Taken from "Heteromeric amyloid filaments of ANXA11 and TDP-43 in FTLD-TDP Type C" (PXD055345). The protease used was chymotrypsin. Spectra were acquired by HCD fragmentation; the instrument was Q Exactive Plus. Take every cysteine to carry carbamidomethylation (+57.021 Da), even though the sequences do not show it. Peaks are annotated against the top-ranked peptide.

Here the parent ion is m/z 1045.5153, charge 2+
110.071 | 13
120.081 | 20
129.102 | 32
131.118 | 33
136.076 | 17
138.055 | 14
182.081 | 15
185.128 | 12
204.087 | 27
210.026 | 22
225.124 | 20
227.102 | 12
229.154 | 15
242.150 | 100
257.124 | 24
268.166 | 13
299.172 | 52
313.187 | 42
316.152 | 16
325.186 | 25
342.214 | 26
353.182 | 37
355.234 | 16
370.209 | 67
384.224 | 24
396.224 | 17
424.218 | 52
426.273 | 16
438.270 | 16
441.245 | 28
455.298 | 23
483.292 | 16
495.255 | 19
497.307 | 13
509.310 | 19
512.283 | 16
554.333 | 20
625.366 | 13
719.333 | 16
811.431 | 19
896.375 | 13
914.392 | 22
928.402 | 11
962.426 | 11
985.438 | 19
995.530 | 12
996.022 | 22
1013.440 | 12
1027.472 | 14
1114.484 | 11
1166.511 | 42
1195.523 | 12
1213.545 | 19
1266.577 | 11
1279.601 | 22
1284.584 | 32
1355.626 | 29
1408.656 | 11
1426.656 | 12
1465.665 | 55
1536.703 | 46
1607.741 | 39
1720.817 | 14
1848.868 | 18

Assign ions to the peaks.
182.081 y1 | 719.333 y6 | 962.426 y8 | 1166.511 y10 | 1279.601 y11 | 1408.656 y12 | 1465.665 y13 | 1536.703 y14 | 1607.741 y15 | 1720.817 y16 | 1848.868 y18 | 242.150 b2 | 299.172 b3 | 370.209 b4 | 483.292 b5 | 554.333 b6 | 625.366 b7 | 811.431 b9 | 225.124 b2-17 | 353.182 b4-17 | 342.214 a4 | 455.298 a5 | 185.128 int(AL) | 257.124 int(QGA) | 313.187 int(GALA) | 110.071 imm. H | 120.081 imm. F | 136.076 imm. Y

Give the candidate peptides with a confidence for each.
LQGALAAGEIGFENHETVAY
Confidence: 0.99
Could also be: none

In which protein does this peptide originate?
Vacuolar protein sorting-associated protein 35 (VPS35, Q96QK1), residues 585 to 604.